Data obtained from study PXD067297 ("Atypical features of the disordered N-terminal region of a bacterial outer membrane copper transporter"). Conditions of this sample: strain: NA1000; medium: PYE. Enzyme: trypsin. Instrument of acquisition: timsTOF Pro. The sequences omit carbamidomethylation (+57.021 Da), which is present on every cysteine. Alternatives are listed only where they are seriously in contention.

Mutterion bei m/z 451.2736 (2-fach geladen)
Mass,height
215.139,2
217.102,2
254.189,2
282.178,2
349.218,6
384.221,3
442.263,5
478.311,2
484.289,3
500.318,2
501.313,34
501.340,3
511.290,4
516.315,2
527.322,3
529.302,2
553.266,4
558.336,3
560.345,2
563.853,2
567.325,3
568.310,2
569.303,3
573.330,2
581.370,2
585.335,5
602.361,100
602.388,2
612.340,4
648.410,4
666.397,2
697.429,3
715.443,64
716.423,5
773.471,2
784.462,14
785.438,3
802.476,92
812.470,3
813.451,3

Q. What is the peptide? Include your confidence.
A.
- VSLTNIVR, 0.99

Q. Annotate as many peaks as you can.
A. 501.313 [y4], 602.361 [y5 +T], 715.443 [y6 +L], 802.476 [y7 +S], 484.289 [y4-NH3], 585.335 [y5-NH3], 697.429 [y6-H2O], 349.218 [y6-H2O 2+], 784.462 [y7-H2O], 785.438 [y7-NH3], 282.178 [b3-H2O], 442.263 [precursor-H2O 2+], 215.139 [LT internal]

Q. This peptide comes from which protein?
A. Serine--tRNA ligase (serS, B8GX53), residues 289 to 296.

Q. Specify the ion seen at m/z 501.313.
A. At m/z 501.313: y4, corresponding to the last 4 residues (NIVR), charge 1+.